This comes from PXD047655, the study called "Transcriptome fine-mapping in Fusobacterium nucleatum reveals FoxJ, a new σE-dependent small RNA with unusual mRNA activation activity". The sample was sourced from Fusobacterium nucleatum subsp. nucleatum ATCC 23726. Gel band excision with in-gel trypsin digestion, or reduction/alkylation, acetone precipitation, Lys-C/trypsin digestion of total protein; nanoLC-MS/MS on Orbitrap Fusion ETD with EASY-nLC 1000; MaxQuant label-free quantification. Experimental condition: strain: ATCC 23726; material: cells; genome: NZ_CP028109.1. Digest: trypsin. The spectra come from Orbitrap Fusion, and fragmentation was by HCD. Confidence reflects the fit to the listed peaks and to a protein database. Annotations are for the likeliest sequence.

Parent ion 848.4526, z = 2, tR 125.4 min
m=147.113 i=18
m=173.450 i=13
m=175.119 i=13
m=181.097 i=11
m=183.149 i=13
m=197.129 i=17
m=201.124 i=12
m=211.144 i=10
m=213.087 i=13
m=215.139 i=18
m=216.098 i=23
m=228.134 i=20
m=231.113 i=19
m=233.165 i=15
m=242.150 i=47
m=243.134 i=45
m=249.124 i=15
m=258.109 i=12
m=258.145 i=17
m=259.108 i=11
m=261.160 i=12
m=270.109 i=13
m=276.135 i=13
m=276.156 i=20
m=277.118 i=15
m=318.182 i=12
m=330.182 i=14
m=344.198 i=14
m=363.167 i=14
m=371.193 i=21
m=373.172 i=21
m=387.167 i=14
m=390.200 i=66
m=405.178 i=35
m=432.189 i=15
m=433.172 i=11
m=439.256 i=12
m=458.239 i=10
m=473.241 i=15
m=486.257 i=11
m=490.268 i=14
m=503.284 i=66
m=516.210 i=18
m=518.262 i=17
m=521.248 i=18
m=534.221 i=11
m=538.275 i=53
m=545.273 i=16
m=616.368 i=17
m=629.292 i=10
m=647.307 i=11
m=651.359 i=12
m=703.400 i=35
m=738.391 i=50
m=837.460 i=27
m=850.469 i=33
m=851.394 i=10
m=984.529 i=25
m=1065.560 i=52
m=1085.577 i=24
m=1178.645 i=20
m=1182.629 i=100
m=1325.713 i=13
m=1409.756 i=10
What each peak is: y1 = 147.113, y2 = 276.156, y3 = 390.200, y4 = 503.284, y5 = 616.368, y6 = 703.400, y7 = 850.469, y9 = 1065.560, y10 = 1178.645, y11 = 1325.713, b3 = 242.150, b4 = 371.193, b5 = 518.262, y2-H2O = 258.145, y3-NH3 = 373.172, y4-NH3 = 486.257, a5 = 490.268, internal SQF = 363.167
Assignment: GAIEFLSQFSILNEK
Conf.: confident
Modifications: none; Elemental formula: C78H122N18O24; Bonds covered: 11 of 14; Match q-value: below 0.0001; Neutral mass: 1694.891 Da; Stretches of unproven order: G1-I3, S7-Q8